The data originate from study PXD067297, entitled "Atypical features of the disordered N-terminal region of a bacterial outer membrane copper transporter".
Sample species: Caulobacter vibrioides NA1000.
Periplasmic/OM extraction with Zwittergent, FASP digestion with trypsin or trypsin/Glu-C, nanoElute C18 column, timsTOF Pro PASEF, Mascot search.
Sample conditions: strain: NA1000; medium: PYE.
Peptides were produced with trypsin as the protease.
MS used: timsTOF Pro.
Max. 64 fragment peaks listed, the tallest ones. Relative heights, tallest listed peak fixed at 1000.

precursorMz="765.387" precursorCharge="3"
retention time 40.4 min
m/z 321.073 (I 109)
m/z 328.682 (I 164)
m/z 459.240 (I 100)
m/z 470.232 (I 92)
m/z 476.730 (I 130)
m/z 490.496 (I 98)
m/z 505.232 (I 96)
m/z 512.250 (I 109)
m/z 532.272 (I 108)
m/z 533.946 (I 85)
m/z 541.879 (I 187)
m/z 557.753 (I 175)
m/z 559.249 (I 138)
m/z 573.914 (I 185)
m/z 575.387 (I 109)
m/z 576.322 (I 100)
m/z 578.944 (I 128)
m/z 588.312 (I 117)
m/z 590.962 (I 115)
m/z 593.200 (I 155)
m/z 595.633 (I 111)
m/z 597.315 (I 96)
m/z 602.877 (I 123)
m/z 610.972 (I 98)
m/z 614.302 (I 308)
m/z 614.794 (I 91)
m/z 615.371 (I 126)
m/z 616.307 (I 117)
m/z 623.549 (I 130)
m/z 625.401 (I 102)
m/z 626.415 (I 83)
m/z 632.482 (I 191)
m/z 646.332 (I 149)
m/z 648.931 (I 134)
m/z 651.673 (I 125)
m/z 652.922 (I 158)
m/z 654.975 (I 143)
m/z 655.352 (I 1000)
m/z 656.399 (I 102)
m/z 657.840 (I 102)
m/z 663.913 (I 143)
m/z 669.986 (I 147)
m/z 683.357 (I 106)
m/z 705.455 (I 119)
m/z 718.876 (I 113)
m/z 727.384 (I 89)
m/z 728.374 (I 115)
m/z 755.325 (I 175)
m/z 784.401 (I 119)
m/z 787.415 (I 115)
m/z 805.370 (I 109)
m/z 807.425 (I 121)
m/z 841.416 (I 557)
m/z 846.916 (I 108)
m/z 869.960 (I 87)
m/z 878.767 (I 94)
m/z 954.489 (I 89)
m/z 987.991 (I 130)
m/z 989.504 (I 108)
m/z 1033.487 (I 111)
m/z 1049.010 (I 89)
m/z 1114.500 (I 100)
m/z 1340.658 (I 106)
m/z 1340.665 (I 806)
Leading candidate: RDPTAAEAAC(+57.02)ALLIGEPPSAQR
How sure: fairly confident
Elemental formula: C96H160N30O33S | Explained intensity: 36% | Bonds covered: 7 of 21 | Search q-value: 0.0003 | Species: Caulobacter vibrioides | Precursor neutral mass: 2293.139 Da
Interpreted peaks: y6 at 655.352 | y7 at 784.401 | y8 at 841.416 | y9 at 954.489 | b4 at 470.232 | b11 at 1114.500 | b11^2 at 557.753 | b12^2 at 614.302 | b13 at 1340.665 | b14^2 at 727.384 | b14-17^2 at 718.876 | b20-17^2 at 987.991